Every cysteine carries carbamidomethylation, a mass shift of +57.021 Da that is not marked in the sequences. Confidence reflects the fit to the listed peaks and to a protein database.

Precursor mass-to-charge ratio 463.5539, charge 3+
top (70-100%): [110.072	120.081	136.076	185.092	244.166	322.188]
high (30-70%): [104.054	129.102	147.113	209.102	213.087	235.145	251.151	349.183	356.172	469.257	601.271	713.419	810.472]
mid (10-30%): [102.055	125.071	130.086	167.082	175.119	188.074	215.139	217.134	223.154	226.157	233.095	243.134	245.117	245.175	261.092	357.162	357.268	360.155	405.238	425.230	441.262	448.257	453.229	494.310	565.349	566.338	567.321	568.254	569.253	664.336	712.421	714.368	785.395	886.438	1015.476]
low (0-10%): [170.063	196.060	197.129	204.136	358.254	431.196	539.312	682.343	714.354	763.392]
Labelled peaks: 175.119 is y1+ +R | 349.183 is y3+ +SS | 601.271 is y5+ +HD | 714.354 is y6+ +L | 785.395 is y7+ +A | 886.438 is y8+ +T | 1015.476 is y9+ +E | 261.092 is b2+ +ME | 233.095 is a2+ | 102.055 is immonium E | 104.054 is immonium M | 110.072 is immonium H
Shortlist:
  MELETALHDSSR (confidence 99%)
Modifications: none | Monoisotopic mass: 1387.6402 Da | Error: -0.2 ppm | Cleavages seen: 8 of 11 | Source protein: Glypican-1 (Gpc1, P35053) | Location: 83-94 | Organism: Rattus norvegicus | Measured neutral mass: 1387.640 Da | Residues the ladder does not order: M1-E2, H8-D9

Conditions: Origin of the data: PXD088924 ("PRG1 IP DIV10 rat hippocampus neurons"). Biological source: Rattus norvegicus. Endogenous PRG1 (PLPPR4) was immunoprecipitated from primary rat hippocampal neurons at 10 days in vitro to find co-purifying proteins. Four acquisitions compare anti-PRG1 with mouse IgG isotype control immunoprecipitations, each with and without added CaCl2. Recorded for this sample: material: primary hippocampal neurons, immunoprecipitate; time: 10 days in vitro. Protein cleavage by trypsin. The experiment used Q Exactive HF-X as its mass spectrometer. Fragment peaks have been charge-reduced to 1+ wherever their charge could be determined.